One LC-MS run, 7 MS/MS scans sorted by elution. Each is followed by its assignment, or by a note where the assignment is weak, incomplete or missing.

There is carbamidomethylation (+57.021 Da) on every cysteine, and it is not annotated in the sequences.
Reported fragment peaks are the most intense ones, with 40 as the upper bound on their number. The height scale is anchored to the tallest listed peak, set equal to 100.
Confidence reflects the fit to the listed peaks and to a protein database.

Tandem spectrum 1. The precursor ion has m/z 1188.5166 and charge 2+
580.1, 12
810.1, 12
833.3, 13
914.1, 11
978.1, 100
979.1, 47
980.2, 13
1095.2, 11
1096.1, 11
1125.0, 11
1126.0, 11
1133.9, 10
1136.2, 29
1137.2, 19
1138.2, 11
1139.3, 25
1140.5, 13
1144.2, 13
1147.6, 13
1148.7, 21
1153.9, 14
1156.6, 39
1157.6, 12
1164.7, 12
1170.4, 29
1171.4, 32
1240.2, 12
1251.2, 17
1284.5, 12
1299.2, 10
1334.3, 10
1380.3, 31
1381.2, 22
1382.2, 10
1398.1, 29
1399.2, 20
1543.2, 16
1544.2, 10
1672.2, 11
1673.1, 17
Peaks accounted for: 580.1: y(5) | 810.1: y(7) +TE | 978.1: y(9) +PA | 1136.2: y(11) +GT | 1251.2: y(12) +D | 1380.3: y(13) +E | 1543.2: y(14) +Y | 833.3: b(8) | 1125.0: b(10) +YE | 1240.2: b(11) +D | 1398.1: b(13) +GT | 979.1: y(9) isotope | 1137.2: y(11) isotope | 1381.2: y(13) isotope | 1399.2: b(13) isotope | 1544.2: y(14) isotope
Top hit: M(ox)LSDGAIEYEDGTPATESQM(ox)AK, fairly confident, 90%
Molecular formula: C97H154N24O41S2; Bonds covered: 7 of 21; Measured neutral mass: 2375.019 Da; Residues the ladder does not order: M1-E8, G12-T13, P14-A15, T16-E17, S18-K22

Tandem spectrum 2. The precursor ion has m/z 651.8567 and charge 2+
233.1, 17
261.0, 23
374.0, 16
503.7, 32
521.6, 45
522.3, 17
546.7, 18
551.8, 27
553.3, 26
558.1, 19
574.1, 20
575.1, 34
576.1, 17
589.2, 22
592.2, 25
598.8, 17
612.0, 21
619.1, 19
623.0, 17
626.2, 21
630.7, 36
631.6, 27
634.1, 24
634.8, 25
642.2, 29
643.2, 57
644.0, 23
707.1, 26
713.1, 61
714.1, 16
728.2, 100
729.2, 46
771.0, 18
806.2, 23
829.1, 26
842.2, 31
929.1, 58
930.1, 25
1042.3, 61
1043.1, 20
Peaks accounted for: 728.2: y(6) | 842.2: y(7) +N | 929.1: y(8) +S | 1042.3: y(9) +I | 521.6: y(9)++ | 261.0: b(2) +LF | 374.0: b(3) +I | 575.1: b(5) +SN | 558.1: b(5)-NH3 | 233.1: a(2) | 576.1: b(5) isotope | 729.2: y(6) isotope | 930.1: y(8) isotope | 1043.1: y(9) isotope
Top hit: LFISNPDLVER, leaning, 75%
Measured neutral mass: 1301.699 Da

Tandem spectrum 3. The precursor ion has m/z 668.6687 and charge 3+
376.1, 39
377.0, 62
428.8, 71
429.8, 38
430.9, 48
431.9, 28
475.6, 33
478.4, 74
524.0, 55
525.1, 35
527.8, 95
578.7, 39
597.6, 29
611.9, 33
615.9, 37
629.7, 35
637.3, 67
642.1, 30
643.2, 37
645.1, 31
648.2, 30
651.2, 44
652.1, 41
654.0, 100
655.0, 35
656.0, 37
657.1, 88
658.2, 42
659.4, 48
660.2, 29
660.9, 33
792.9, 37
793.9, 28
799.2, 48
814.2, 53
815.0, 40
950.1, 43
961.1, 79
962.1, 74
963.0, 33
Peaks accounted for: 376.1: y(4) | 478.4: b(10)++ | 527.8: b(11)++ +V
Top hit: M(ox)SLGLPVAAVVNCADNTGAK, tentative, 60%
Measured neutral mass: 2002.984 Da

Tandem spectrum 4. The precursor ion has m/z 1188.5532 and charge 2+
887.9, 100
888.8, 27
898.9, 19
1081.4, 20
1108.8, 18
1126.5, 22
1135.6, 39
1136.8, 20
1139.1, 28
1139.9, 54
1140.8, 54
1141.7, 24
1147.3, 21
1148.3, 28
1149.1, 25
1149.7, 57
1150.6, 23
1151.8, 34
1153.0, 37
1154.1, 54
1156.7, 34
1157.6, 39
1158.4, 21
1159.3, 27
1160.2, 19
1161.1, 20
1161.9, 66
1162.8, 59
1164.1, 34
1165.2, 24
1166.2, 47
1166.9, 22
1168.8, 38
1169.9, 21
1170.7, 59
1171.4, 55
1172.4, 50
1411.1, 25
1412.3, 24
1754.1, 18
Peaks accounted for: 1081.4: y(11)
Top hit: SFM(ox)IQGGDISAGDGTGGESIYGLK, doubtful, 35% / FSASCEIQNVLYSCTHGVFR isolated at M+1, doubtful, 5%
Measured neutral mass: 2375.092 Da

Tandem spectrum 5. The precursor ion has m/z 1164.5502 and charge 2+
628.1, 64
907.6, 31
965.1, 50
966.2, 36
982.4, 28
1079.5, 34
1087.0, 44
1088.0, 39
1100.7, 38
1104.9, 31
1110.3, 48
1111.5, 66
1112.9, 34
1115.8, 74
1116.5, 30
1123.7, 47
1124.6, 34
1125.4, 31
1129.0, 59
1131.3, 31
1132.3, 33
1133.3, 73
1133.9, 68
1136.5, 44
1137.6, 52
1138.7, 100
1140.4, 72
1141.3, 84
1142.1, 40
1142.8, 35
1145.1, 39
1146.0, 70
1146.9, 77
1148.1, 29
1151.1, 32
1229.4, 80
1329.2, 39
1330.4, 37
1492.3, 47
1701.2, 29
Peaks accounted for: 628.1: y(6) | 1329.2: y(12) | 1492.3: y(13) +Y | 982.4: b(8)-NH3 | 1110.3: b(9)-H2O
Top hit: YM(ox)VANQLYELCEAVGPEPTK, fairly confident, 90%
Molecular formula: C102H158N24O34S2; Bonds covered: 3 of 19; Measured neutral mass: 2327.086 Da; Residues the ladder does not order: Y1-L7, E9-V14, G15-K20

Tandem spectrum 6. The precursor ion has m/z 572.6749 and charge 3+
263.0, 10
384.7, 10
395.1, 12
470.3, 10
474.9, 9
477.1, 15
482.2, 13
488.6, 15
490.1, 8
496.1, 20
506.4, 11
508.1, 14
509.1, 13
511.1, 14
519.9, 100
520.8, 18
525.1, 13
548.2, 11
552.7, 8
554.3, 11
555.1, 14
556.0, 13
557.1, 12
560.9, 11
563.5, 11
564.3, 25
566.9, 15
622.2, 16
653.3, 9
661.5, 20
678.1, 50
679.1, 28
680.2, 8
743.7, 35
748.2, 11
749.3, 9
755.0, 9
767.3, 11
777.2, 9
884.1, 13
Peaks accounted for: 395.1: y(3) +FTK | 508.1: y(4) +I | 678.1: y(6) +GL | 777.2: y(7) +V | 474.9: y(9)++ +GN | 384.7: b(7)++ | 470.3: b(9)++ +GN | 519.9: b(10)++ +V | 548.2: b(11)++ +G | 661.5: b(13)++ +LI | 490.1: y(4)-H2O | 566.9: parent-H2O+++ | 679.1: y(6) isotope
Top hit: KLADQLVGNVGLIFTK, fairly confident, 90%
Molecular formula: C79H134N20O22; Bonds covered: 6 of 15; Measured neutral mass: 1715.003 Da; Residues the ladder does not order: K1-V7, G8-N9, F14-K16

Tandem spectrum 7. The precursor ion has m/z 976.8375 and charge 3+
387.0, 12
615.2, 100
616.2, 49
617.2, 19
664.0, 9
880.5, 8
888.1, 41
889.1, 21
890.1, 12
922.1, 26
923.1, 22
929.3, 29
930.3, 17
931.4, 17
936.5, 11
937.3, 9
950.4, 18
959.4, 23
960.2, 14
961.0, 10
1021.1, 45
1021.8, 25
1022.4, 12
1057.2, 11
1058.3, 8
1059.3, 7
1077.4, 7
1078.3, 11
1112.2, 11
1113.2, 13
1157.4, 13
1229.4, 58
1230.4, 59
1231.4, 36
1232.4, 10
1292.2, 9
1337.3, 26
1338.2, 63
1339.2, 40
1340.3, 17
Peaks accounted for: 1021.1: y(20)++ | 1077.4: y(21)++ +I | 1113.2: y(22)++ +A | 936.5: b(19)++
Top hit: AFADALDAIPMALAENSGLQPIETLSAAK, tentative, 60%
Measured neutral mass: 2927.491 Da

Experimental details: Enzyme used for proteolysis: trypsin. MS2 fragmentation method: CID. Fragment masses are of low resolution, good to about 0.5 m/z.